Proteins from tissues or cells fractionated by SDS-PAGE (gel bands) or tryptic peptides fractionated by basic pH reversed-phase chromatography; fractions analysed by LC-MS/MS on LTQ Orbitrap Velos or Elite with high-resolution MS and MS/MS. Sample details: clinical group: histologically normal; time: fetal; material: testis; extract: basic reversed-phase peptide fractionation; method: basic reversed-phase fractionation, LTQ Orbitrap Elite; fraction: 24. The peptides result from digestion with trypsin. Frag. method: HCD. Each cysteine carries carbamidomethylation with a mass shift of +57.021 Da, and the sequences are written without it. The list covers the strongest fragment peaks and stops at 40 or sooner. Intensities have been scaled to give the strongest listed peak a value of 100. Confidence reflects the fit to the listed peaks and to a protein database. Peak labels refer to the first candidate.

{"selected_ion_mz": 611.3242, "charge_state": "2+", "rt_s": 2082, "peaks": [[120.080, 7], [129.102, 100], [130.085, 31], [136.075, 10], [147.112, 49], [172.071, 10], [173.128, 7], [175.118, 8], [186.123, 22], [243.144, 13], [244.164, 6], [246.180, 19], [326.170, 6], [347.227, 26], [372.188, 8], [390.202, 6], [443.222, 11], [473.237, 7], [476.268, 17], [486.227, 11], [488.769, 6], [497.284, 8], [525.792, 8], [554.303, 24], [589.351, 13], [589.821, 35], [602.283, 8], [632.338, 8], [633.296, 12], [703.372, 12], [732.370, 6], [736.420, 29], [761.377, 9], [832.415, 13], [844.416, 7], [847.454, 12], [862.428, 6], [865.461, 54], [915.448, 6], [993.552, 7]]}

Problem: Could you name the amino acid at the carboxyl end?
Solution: Lysine, i.e. K.

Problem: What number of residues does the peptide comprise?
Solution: 11 amino acid residues.

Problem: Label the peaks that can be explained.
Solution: y1-H2O+ at 129.102, y7+ at 865.461, y1+ at 147.112, y1-NH3+ at 130.085, y6+ at 736.420, y3+ at 347.227, y10++ at 554.303, internal GK at 186.123, y2+ at 246.180, y4+ at 476.268, y5+ at 589.351, internal GGK at 243.144, y7-H2O+ at 847.454, b6+ at 633.296, b5+ at 486.227, b2+ at 172.071, internal GGKE at 372.188, y9++ at 525.792, y8++ at 497.284, imm. F at 120.080, y8+ at 993.552, internal EFL at 390.202, y8-NH3++ at 488.769

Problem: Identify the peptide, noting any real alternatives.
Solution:
#1 (+43.01)-AGGKEFLETVK 99%